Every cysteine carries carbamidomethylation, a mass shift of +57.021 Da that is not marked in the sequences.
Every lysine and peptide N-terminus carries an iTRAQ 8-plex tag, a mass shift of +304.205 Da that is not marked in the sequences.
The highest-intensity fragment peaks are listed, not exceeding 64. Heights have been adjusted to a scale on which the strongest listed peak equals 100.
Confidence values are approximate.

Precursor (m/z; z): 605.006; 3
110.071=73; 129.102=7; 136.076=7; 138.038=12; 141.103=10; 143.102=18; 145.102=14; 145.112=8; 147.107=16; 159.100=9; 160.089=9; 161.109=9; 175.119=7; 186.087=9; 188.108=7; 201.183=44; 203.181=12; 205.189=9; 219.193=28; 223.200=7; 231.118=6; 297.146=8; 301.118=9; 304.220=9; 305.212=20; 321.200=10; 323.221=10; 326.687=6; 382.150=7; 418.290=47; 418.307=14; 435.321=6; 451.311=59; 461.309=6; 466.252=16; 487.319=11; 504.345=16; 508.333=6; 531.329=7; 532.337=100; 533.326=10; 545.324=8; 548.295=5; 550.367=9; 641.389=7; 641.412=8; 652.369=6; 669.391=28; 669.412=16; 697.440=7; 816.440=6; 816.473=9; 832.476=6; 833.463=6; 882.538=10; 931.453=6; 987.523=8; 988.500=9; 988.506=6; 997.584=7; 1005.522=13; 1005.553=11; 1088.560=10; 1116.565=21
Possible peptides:
1. LNHFDGQFVK (confidence 99%)
Mods: only the fixed ones; Molecular formula: C70[13C]14H129N21[15N]2O21; Monoisotopic mass: 1812.0144 Da; Backbone bonds with an ion: 8 of 9; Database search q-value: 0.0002; Measured neutral mass: 1811.996 Da
Peak annotations: 110.071 [imm(H)]; 186.087 [int. GQ]; 305.212 [intact tag]; 326.687 [b3-NH3++]; 418.290 [b1+]; 451.311 [y1+]; 466.252 [b5++]; 504.345 [a2+]; 532.337 [b2+]; 641.412 [a3+]; 652.369 [b3-NH3+]; 669.391 [b3+]; 697.440 [y3+]; 816.473 [b4+]; 882.538 [y5+]; 988.506 [b6+]; 1116.565 [b7+]

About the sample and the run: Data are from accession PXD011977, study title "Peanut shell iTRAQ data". The origin of the sample is Arachis hypogaea. Sample conditions: run type: fraction series; material: shell; extract: high-pH reversed-phase peptide fraction; itraq channels: mixed treatment conditions. The peptides come from proteins digested with trypsin. The instrument was TripleTOF 5600.